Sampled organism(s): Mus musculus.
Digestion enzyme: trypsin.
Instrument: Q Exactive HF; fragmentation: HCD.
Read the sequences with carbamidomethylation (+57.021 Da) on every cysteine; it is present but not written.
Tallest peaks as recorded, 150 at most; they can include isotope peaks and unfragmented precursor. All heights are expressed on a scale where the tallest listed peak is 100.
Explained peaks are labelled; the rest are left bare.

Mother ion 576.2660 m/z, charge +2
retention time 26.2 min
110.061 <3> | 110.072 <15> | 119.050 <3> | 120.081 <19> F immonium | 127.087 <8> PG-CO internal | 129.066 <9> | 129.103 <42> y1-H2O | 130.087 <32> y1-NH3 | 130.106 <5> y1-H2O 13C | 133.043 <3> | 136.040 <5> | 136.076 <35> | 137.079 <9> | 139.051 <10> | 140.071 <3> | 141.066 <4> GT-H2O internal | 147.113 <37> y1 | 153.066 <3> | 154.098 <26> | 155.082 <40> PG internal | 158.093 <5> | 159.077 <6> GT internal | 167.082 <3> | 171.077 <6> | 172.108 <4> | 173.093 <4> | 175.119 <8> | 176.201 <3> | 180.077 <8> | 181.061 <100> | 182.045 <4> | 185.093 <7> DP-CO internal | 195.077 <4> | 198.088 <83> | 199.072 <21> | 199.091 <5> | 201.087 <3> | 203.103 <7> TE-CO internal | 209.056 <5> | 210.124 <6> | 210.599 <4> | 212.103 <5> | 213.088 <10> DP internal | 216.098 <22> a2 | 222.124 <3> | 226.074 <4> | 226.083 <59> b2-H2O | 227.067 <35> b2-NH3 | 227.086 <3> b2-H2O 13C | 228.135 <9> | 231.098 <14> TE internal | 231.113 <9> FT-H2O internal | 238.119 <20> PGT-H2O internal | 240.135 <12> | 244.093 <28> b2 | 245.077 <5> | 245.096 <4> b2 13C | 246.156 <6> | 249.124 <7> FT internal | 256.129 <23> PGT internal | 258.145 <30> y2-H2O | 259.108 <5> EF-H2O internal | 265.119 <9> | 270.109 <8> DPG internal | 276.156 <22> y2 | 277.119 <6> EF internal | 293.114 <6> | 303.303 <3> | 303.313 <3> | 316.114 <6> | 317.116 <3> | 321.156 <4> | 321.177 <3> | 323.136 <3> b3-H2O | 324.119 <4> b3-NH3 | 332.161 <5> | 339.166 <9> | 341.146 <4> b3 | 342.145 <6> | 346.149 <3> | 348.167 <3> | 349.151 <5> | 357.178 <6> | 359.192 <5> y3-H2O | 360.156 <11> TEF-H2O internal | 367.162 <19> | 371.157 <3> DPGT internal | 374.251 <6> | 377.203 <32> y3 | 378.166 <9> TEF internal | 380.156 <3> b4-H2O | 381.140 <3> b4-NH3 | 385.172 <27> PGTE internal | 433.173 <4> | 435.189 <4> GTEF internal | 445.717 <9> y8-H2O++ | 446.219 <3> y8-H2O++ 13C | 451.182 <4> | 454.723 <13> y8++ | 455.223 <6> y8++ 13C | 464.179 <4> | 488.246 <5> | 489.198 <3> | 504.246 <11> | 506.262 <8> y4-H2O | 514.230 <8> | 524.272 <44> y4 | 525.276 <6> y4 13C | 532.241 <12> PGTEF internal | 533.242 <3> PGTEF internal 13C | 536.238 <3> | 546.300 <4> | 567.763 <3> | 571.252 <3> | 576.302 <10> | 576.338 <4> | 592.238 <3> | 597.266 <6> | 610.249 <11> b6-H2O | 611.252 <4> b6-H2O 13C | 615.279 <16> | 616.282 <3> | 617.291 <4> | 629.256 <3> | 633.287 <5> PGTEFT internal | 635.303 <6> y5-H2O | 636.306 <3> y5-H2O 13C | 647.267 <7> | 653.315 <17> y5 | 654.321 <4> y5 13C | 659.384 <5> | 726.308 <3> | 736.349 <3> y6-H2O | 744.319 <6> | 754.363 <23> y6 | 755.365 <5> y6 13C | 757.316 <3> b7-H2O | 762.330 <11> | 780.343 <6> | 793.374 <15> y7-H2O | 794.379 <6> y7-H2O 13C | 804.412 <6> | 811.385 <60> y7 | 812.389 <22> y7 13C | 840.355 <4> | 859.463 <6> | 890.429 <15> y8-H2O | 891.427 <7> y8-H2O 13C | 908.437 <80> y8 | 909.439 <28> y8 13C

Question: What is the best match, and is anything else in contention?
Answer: QDPGTEFTEK
How sure: very high, 99%

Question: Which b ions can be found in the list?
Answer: b2 and b3.

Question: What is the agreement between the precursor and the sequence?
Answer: m/z (calc) = 576.2644; error = +2.8 ppm.

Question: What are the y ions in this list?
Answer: y1, y2, y3, y4, y5, y6, y7 and y8.